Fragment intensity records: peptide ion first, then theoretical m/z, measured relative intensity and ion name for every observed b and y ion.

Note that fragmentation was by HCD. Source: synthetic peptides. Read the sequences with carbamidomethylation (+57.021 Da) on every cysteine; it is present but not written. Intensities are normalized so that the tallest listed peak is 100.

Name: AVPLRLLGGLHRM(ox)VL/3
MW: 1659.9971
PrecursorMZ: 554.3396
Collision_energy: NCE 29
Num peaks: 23
132.102 3 y1
171.113 13 b2
231.170 1 y2
336.187 3 y5^2
392.729 1 y6^2
410.774 1 b8^2
421.239 1 y7^2
449.750 1 y8^2
506.292 1 y9^2
534.307 2 y4
640.885 1 y11^2
650.435 1 b6
671.366 2 y5
697.427 2 y12^2
715.924 1 b13^2
745.953 100 y13^2
763.519 1 b7
765.458 1 b14^2
795.487 1 y14^2
820.540 2 b8
877.562 1 b9
898.493 1 y8
990.646 1 b10

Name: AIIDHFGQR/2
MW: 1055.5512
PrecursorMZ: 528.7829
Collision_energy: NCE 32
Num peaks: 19
175.119 14 y1
185.128 67 b2
298.213 4 b3
303.178 4 y2
322.667 69 y5^2
360.199 39 y3
380.180 45 y6^2
413.239 3 b4
436.722 100 y7^2
493.264 25 y8^2
507.267 68 y4
550.298 8 b5
644.326 88 y5
697.367 3 b6
754.388 1 b7
759.353 89 y6
872.437 82 y7
882.447 3 b8
985.521 2 y8

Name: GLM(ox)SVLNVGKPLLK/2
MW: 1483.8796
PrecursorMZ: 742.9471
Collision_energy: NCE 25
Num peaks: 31
147.113 20 y1
171.113 5 b2
260.197 14 y2
318.148 17 b3
373.281 3 y3
405.180 11 b4
470.334 69 y4
491.326 3 y9^2
504.249 22 b5
540.861 2 y10^2
556.810 2 b11^2
584.377 6 y11^2
598.429 8 y5
613.352 1 b12^2
617.333 16 b6
655.450 51 y6
657.894 56 y12^2
669.894 3 b13^2
714.436 4 y13^2
731.376 7 b7
754.519 23 y7
830.444 24 b8
868.561 56 y8
887.466 4 b9
981.646 100 y9
1015.560 5 b10
1080.714 11 y10
1167.746 29 y11
1225.697 4 b12
1314.781 3 y12
1338.781 10 b13

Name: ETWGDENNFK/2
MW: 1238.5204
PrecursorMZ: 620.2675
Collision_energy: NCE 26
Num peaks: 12
147.113 10 y1
231.098 14 b2
294.181 11 y2
408.224 3 y3
505.222 70 y8^2
522.267 14 y4
555.746 6 y9^2
651.310 20 y5
766.337 30 y6
823.358 100 y7
1009.437 49 y8
1110.485 2 y9

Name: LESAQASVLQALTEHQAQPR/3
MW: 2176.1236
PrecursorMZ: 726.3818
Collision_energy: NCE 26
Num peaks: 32
175.119 3 y1
243.134 55 b2
272.172 9 y2
330.166 15 b3
400.230 6 y3
401.203 6 b4
471.267 5 y4
483.741 3 y8^2
529.262 7 b5
540.283 5 y9^2
575.802 8 y10^2
599.326 5 y5
600.299 6 b6
639.831 10 y11^2
696.373 29 y12^2
736.385 9 y6
745.907 15 y13^2
786.399 2 b8
789.423 53 y14^2
789.910 44 b15^2
824.942 76 y15^2
865.427 6 y7
888.971 40 y16^2
889.458 47 b17^2
924.490 24 y17^2
966.475 14 y8
968.006 100 y18^2
1032.527 9 y19^2
1079.559 10 y9
1150.596 9 y10
1278.655 6 y11
1391.739 3 y12

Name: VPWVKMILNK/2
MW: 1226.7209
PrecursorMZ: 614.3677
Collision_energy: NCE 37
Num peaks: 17
147.113 56 y1
197.128 52 b2
261.156 60 y2
374.240 34 y3
383.208 69 b3
482.276 13 b4
487.324 30 y4
516.307 22 y8^2
564.834 100 y9^2
610.371 6 b5
618.364 41 y5
741.412 14 b6
746.459 79 y6
845.528 81 y7
854.496 10 b7
1031.607 45 y8
1128.660 13 y9